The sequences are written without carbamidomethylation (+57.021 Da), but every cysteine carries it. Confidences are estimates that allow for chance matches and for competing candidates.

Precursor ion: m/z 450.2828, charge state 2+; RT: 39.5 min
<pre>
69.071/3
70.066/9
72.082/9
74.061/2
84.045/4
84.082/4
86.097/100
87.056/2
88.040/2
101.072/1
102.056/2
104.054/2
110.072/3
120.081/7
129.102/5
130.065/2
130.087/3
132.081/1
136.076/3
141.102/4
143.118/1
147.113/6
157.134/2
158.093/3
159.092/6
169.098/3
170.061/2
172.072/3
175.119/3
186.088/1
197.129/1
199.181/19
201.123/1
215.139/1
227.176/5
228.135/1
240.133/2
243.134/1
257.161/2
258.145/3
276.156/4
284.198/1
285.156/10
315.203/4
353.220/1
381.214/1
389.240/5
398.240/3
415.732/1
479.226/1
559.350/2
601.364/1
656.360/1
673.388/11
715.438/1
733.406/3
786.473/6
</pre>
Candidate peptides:
1. ILNGLLEK	possible
2. IINGILEK	possible
3. ILNGILEK	unlikely
Observed mass: 898.551 Da
Identified fragments (first sequence): imm. E-H2O (84.05) | imm. K-NH3 (84.08) | imm. L/I (86.10) | imm. N (87.06) | imm. E (102.06) | y1-H2O (129.10) | y1-NH3 (130.09) | y1 (147.11) | int. NG (172.07) | a2 (199.18) | int. LE-CO (215.14) | b2 (227.18) | int. LN (228.14) | int. LE (243.13) | y2-H2O (258.15) | y2 (276.16) | int. GLL (284.20) | int. LNG (285.16) | b4-NH3 (381.21) | y3 (389.24) | b4 (398.24) | y5 (559.35) | y6-NH3 (656.36) | y6 (673.39) | y7 (786.47)

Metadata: Protease used: trypsin. Tandem mass spectra were obtained by HCD.